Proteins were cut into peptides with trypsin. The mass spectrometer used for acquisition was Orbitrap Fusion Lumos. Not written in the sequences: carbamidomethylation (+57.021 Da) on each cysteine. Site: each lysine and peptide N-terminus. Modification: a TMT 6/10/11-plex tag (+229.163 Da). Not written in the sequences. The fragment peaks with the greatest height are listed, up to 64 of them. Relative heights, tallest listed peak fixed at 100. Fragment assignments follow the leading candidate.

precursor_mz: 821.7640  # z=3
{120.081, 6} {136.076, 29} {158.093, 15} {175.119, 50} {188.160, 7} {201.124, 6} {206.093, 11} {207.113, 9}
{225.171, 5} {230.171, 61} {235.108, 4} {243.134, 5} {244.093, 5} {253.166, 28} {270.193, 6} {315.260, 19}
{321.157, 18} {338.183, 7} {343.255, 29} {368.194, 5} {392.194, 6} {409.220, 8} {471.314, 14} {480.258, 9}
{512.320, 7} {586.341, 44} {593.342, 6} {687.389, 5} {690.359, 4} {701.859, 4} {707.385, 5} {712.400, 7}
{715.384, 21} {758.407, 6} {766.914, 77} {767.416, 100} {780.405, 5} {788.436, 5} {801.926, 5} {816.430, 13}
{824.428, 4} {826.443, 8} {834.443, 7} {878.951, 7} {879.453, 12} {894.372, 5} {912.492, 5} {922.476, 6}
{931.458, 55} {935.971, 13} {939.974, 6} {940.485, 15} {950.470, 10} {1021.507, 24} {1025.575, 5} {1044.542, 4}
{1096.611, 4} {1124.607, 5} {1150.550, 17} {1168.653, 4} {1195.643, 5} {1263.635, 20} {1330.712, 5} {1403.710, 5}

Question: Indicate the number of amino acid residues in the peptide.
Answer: 19 residues in total.

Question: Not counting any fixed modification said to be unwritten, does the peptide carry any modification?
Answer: Yes. Reportable: deamidation on N6.

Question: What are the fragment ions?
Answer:
* 136.08 = Imm-Y
* 158.09 = y1-NH3
* 175.12 = y1
* 207.11 = AY-CO internal
* 230.17 = cleaved tag
* 235.11 = AY internal
* 243.13 = LE internal
* 244.09 = QD internal
* 270.19 = LR internal
* 315.26 = a1
* 321.16 = y2-NH3
* 338.18 = y2
* 343.26 = b1
* 392.19 = y3-NH3
* 409.22 = y3
* 471.31 = b2
* 480.26 = y4
* 512.32 = LRLE internal
* 586.34 = b3
* 593.34 = y5
* 687.39 = a4
* 690.36 = y6-NH3
* 701.86 = y12-NH3^2
* 707.39 = y6
* 715.38 = b4
* 758.41 = y13-NH3^2
* 766.91 = y13^2
* 767.42 = y13^2 13C
* 788.44 = a5
* 816.43 = b5
* 824.43 = y14^2
* 878.95 = b13^2
* 879.45 = b13^2 13C
* 931.46 = b6
* 935.97 = b14^2
* 950.47 = y8
* 1021.51 = y9
* 1044.54 = b7
* 1150.55 = y10
* 1263.64 = y11

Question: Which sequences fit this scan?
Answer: LQDETN[Deamidated]LRLEAENNLAAYR
Posterior probability: 99%
Alternative assignments: -

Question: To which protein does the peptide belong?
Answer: Glial fibrillary acidic protein (Gfap, P03995), residues 152 to 170.